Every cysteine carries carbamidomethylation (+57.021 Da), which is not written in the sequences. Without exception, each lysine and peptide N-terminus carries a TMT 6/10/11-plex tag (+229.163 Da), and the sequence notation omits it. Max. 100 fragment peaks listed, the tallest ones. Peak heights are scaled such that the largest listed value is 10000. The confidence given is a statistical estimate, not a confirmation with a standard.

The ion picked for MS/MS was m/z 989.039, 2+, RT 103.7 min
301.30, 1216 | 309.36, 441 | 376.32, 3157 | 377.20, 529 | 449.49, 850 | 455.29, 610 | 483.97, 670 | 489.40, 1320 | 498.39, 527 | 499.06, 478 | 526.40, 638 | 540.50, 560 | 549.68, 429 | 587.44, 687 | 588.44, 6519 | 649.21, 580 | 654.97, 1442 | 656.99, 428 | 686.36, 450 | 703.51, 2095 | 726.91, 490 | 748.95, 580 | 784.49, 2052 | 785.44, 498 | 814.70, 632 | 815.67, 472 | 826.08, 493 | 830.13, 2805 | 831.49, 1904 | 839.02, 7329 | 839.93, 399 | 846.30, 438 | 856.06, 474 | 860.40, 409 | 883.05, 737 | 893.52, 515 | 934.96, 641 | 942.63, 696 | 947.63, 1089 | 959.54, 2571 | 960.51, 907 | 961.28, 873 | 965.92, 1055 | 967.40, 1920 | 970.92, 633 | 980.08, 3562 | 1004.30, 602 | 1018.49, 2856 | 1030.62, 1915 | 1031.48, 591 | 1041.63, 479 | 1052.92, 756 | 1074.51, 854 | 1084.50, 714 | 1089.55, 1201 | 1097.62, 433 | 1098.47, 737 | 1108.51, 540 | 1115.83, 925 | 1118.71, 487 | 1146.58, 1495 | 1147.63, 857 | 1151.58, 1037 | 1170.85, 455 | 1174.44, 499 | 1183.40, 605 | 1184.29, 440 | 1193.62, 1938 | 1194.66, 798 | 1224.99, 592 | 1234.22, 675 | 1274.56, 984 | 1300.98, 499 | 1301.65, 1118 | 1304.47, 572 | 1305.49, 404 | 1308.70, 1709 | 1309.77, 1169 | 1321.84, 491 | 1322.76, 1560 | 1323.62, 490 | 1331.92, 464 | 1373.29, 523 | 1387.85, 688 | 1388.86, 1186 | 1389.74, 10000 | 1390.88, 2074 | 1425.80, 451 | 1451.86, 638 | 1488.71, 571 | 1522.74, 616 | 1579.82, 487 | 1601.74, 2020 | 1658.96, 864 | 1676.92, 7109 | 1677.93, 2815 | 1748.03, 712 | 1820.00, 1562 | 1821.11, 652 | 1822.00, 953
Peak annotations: 376.32: y1, 489.40: y2, 588.44: y3, 703.51: y4, 831.49: y5, 959.54: y6, 1030.62: y7, 1193.62: y8, 1322.76: y9, 1451.86: y10, 1522.74: y11, 1579.82: y12, 1676.92: y13, 839.02: y13++, 301.30: b1, 455.29: b3, 526.40: b4, 784.49: b6, 947.63: b7, 1018.49: b8, 1146.58: b9, 1274.56: b10, 1389.74: b11, 1488.71: b12, 1601.74: b13, 686.36: y4-NH3, 942.63: y6-NH3, 1658.96: y13-H2O, 830.13: y13-H2O++, 498.39: a4, 980.08: p-H2O++, 377.20: y1 isotope, 785.44: b6 isotope, 960.51: y6 isotope, 1031.48: y7 isotope, 1147.63: b9 isotope, 1194.66: y8 isotope, 1323.62: y9 isotope, 1390.88: b11 isotope, 1677.93: y13 isotope
Call: APGAEEYAQQDVLK (confidence 99%)
PTMs: only the fixed ones; Formula: C82[13C]8H143N19[15N]2O28; Order taken from the database: none

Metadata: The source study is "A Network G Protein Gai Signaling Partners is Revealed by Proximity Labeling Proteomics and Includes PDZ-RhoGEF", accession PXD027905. The sample was sourced from Homo sapiens. Digestion enzyme: trypsin. Acquisition: CID on Orbitrap Fusion. The fragment scans are low resolution (about ±0.5 m/z).